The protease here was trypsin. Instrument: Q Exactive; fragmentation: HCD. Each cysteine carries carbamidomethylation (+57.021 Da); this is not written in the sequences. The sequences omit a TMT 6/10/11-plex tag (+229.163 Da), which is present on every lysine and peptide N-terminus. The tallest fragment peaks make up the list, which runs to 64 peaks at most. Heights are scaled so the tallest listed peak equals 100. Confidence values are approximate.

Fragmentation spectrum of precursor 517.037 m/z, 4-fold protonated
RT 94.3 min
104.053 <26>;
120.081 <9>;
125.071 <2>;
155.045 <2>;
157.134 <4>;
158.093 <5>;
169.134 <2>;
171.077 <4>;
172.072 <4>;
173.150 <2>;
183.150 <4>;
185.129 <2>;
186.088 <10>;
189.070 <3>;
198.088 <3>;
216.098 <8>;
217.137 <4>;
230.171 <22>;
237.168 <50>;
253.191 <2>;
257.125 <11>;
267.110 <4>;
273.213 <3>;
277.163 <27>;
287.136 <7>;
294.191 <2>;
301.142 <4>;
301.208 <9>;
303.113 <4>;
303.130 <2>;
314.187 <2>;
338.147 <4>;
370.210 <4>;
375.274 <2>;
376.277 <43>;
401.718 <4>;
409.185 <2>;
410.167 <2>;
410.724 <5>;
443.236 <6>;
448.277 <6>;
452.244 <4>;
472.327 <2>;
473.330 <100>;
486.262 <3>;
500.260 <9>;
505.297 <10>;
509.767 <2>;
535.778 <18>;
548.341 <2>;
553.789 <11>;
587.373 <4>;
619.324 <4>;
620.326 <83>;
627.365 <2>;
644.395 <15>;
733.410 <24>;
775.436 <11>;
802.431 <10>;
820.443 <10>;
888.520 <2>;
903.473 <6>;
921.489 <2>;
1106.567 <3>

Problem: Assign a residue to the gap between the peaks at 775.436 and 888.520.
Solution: For a gap of 113.084, the match is leucine or isoleucine (L/I), with residue mass 113.084.

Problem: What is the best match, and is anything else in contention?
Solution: AFGDLSTNAAIMGNPK [secure, 99%]

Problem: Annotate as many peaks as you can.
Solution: y1 (376.277), y2 (473.330), y2 2+ (237.168), y3 (587.373), y3 2+ (294.191), y4 (644.395), y5 (775.436), y6 (888.520), b1 (301.208), b2 (448.277), b3 (505.297), b4 (620.326), b5 (733.410), b6 (820.443), b7 (921.489), b9 (1106.567), y4-NH3 (627.365), y4-NH3 2+ (314.187), b6-H2O (802.431), b7-H2O (903.473), a1 (273.213), int(AI-CO) (157.134), int(NA-CO) (158.093), int(GN) (172.072), int(AI) (185.129), int(NA) (186.088), int(MG) (189.070), int(TN-H2O) (198.088), int(TN) (216.098), int(NAA) (257.125), int(TNA) (287.136), int(MGN) (303.113), int(STN) (303.130), int(NAAI) (370.210), Imm-M (104.053), Imm-F (120.081), whole tag (230.171)

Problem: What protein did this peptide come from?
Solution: Hemoglobin subunit epsilon 1 (HBE1, A0A669B8U4), residues 105 to 120.